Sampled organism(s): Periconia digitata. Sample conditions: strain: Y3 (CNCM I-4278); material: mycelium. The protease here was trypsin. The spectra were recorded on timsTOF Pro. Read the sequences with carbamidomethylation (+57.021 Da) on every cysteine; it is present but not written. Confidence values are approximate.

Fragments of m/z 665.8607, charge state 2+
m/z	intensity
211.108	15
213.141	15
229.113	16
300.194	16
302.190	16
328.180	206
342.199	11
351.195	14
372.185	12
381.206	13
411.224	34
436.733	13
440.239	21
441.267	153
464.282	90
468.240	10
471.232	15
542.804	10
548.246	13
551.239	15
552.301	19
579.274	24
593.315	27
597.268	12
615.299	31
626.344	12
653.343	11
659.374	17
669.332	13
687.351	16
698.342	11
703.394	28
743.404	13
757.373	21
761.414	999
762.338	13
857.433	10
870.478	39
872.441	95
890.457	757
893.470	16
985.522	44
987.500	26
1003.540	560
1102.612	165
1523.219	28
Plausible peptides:
  [Acetyl]-SVVLEPAELGFK: probable
PTMs: acetylation on the N-terminus
Molecular formula: C62H99N13O19
Precursor error: -8.4 ppm
Matched intensity: 87%
Residues the ladder does not order: S1-V2, P6-E8, L9-K12
Peaks accounted for:
- 211.108: b2-18
- 229.113: b2
- 300.194: a3
- 328.180: b3
- 342.199: internal VLE
- 381.206: y7(2+)
- 411.224: internal LEPA
- 441.267: b4
- 464.282: y4
- 468.240: internal PAELG
- 542.804: y10-18(2+)
- 552.301: b5-18
- 743.404: y7-18
- 761.414: y7
- 872.441: y8-18
- 890.457: y8
- 985.522: y9-18
- 1003.540: y9
- 1102.612: y10